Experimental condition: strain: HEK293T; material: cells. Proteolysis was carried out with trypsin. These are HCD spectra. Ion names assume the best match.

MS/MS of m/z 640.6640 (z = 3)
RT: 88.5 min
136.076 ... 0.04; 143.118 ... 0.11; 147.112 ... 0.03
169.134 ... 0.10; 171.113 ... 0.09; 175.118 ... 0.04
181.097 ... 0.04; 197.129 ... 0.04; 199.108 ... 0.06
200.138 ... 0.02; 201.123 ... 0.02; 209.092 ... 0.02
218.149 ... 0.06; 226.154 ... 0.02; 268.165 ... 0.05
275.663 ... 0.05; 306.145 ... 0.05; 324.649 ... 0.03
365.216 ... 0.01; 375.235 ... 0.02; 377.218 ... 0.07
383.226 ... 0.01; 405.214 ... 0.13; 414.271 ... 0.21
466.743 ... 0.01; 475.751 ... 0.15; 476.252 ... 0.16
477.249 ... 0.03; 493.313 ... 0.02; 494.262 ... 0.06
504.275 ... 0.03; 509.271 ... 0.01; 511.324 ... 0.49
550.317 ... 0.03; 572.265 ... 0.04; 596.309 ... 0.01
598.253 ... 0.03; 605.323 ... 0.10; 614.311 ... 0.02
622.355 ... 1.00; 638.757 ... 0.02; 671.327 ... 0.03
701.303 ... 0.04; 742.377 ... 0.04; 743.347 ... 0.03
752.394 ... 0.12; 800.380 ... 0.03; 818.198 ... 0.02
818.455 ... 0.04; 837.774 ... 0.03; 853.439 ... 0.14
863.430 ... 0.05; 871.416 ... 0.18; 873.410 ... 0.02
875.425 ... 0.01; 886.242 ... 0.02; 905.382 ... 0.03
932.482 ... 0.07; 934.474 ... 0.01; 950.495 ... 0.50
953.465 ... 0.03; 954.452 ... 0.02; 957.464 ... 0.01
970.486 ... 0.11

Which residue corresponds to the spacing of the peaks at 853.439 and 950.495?
The observed gap, 97.056, agrees with the residue mass of proline (P), 97.053.

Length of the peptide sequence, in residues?
17 residues.

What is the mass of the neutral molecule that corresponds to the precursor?
The calculation (m/z − 1.00728) × 3 returns 1918.970 Da.

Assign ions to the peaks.
- 143.118: a2
- 171.113: b2
- 175.118: y1
- 375.235: y3
- 466.743: y8-H2O²⁺
- 475.751: y8²⁺
- 476.252: y8²⁺ iso1
- 504.275: y4
- 596.309: b6-H2O
- 605.323: y5
- 614.311: b6
- 742.377: b7
- 752.394: y6
- 853.439: y7
- 871.416: b8
- 875.425: y15²⁺
- 932.482: y8-H2O
- 950.495: y8
- 953.465: b9-NH3
- 970.486: b9

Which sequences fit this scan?
GLEGKEQEVPTFTELSR
Confidence: 99%
Next best: none found